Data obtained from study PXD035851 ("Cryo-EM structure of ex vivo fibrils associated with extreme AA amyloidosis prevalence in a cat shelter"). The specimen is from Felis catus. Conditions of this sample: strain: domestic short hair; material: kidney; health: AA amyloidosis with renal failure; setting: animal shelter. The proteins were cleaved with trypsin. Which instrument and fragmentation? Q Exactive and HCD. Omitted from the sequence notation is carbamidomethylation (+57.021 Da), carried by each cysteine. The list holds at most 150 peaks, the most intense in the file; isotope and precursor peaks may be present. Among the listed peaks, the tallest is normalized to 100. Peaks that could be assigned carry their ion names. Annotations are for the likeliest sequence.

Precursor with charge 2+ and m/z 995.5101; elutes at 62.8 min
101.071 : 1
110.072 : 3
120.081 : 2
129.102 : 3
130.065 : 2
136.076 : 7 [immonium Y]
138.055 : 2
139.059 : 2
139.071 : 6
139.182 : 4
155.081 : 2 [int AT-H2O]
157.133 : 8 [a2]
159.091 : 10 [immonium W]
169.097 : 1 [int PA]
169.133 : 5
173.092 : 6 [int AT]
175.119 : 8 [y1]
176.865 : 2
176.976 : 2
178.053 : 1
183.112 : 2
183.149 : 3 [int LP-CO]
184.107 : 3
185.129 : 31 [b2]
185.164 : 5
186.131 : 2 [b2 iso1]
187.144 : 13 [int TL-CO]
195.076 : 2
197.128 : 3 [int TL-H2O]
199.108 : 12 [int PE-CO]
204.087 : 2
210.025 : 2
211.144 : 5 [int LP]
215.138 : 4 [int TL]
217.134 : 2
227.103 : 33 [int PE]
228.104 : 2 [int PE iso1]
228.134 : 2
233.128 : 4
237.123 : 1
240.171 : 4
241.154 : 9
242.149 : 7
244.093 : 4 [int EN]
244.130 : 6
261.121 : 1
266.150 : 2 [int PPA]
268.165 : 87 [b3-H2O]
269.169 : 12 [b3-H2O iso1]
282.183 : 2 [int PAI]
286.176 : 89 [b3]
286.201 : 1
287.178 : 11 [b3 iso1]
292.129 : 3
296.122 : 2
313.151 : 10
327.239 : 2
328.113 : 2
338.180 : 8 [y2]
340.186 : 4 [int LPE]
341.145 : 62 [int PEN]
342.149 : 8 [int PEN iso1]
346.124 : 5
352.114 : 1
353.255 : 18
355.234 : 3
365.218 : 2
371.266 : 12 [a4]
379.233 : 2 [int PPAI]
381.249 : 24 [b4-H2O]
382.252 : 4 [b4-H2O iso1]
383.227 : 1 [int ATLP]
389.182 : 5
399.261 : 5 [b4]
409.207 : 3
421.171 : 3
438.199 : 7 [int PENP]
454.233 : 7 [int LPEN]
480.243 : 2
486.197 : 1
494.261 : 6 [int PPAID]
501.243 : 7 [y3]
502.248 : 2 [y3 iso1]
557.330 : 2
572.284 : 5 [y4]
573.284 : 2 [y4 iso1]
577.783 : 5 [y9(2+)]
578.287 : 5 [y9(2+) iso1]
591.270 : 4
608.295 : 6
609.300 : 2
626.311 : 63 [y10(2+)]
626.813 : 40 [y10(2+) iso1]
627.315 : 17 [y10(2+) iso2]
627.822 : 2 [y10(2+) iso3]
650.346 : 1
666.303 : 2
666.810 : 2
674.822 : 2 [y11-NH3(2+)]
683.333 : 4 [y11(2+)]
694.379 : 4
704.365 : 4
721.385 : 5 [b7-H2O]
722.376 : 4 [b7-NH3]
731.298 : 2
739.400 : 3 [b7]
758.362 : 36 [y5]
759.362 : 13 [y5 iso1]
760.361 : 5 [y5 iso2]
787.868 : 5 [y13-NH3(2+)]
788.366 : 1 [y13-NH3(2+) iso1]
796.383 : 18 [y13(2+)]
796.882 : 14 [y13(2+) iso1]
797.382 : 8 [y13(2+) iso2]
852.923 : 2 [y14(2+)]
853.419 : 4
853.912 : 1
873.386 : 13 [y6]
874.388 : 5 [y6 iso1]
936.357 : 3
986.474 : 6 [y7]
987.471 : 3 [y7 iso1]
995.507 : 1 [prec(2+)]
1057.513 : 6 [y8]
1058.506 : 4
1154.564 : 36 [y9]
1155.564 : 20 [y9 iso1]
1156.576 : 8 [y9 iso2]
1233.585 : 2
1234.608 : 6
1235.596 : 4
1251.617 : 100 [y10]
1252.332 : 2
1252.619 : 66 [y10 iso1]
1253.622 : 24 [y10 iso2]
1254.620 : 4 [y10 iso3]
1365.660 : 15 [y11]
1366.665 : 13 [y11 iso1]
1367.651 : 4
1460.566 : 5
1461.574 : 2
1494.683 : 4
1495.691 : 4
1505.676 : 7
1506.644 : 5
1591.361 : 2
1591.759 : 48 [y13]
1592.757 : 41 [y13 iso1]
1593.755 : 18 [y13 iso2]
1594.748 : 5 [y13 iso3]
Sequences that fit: {"LATLPENPPAIDWAYYR": 0.99}
Mods: none | Molecular formula: C94H136N22O26 | Theoretical neutral mass: 1988.9996 Da | Error: +3.0 ppm | Share of listed intensity explained: 84% | Cleavages seen: 14 of 16 | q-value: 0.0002 | Source protein: ATP synthase subunit d, mitochondrial (ATP5PD, A0ABI8AKQ6) | Protein's organism: Felis catus